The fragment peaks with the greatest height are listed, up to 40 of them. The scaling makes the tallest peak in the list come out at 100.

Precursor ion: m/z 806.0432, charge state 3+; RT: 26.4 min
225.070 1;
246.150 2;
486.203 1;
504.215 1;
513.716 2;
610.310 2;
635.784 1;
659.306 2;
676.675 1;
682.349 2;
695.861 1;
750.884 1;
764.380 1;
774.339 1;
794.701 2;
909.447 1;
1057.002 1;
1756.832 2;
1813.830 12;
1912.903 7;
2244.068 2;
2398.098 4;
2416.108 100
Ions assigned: 486.203 is b5-H2O; 504.215 is b5; 513.716 is y8^2; 659.306 is y5; 695.861 is b14^2; 764.380 is b15^2; 774.339 is y6; 1057.002 is y19^2; 1756.832 is y15; 1813.830 is y16; 1912.903 is y17; 2244.068 is y20; 2416.108 is precursor
Leading candidate: GDMSLVGPRPHATAHDDYYSAR, probability 90%
Modified residues: none
Formula: C103H154N32O34S
Monoisotopic mass: 2415.1026 Da
Precursor mass error: +2.1 ppm
Intensity explained: 89%
Species: Caulobacter vibrioides

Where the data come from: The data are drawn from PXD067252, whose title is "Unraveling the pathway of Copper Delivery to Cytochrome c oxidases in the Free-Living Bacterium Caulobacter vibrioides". Derived from Caulobacter vibrioides NA1000. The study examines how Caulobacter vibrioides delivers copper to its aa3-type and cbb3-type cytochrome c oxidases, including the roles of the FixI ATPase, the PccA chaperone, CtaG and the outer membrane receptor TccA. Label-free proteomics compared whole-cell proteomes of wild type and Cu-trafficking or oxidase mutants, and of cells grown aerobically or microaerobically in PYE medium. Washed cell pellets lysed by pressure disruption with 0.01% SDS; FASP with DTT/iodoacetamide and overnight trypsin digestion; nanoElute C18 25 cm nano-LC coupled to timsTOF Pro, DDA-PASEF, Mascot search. The sample: strain: NA1000; material: whole cells. Protease for the digest: trypsin. The spectra were recorded on timsTOF Pro.